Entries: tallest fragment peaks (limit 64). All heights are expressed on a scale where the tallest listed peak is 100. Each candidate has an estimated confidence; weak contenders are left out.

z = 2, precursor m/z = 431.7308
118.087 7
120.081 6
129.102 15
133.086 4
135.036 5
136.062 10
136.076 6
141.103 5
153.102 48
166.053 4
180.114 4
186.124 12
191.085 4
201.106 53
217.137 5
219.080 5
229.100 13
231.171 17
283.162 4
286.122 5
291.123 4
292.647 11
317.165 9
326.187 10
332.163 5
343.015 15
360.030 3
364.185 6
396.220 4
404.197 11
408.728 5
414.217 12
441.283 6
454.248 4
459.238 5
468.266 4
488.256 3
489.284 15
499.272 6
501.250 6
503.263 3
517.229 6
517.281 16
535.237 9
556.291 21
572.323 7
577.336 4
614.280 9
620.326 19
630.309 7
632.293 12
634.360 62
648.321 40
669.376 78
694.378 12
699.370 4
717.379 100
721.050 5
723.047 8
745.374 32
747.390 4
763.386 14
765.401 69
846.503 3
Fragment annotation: {"118.087": "y1", "231.171": "y2", "577.336": "y5", "634.360": "y6", "765.401": "y7", "229.100": "b2", "286.122": "b3", "414.217": "b4", "501.250": "b5", "632.293": "b6", "745.374": "b7", "747.390": "y7-H2O", "614.280": "b6-H2O", "364.185": "b7-H2O²⁺", "201.106": "a2", "717.379": "a7", "317.165": "internal-MGK", "332.163": "internal-SML", "404.197": "internal-MGKS"}
Best candidate: PMGKSMLV
Confidence: high, 99%
Mods: none; Calculated monoisotopic mass: 861.4452 Da; Mass error: +2.1 ppm; Share of listed intensity explained: 47%; Backbone bonds with an ion: 7 of 7; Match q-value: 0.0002; Measured neutral mass: 861.447 Da

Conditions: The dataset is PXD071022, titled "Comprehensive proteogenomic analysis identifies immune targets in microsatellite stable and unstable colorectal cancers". The origin of the sample is Homo sapiens. Sample details: material: primary tumor tissue (colon); clinical group: gastrointestinal stromal tumor; extract: HLA class I peptides (W6/32 immunoprecipitation). Proteolytic digestion was not part of the sample preparation. Run on Orbitrap Ascend.